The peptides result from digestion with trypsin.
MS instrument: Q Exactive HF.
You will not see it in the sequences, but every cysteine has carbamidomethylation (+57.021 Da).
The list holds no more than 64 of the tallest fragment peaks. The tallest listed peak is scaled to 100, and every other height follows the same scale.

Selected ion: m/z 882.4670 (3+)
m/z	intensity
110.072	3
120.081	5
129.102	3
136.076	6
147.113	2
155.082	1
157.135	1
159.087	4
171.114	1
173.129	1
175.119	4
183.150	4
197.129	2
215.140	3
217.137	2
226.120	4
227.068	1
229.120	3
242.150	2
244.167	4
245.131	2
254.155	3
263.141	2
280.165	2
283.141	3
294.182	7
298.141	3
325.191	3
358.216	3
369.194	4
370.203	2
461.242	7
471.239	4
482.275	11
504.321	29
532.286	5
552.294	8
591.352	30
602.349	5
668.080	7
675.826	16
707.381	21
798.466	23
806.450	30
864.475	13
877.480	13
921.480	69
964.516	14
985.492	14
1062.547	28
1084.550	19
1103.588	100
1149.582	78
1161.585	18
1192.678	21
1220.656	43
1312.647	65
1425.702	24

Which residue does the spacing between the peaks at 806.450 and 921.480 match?
The match is aspartate (D): gap 115.030, residue mass 115.027.

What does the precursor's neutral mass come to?
Neutral mass = 3 × (m/z − 1.00728) = 2644.379 Da.

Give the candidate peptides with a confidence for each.
RPDLPQVDLSVLYSGEDAVSPLFK 0.99

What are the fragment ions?
mz,ion
147.113,y1
294.182,y2
504.321,y4
591.352,y5
1062.547,y10
1149.582,y11
1312.647,y12
369.194,b3
482.275,b4
707.381,b6
806.450,b7
921.480,b8
461.242,b8^2
1220.656,b11
129.102,y1-18
1103.588,b10-18
552.294,b10-18^2
1192.678,a11
171.114,int. AV
226.120,int. PQ
229.120,int. DL
358.216,int. PLF
120.081,immonium F
136.076,immonium Y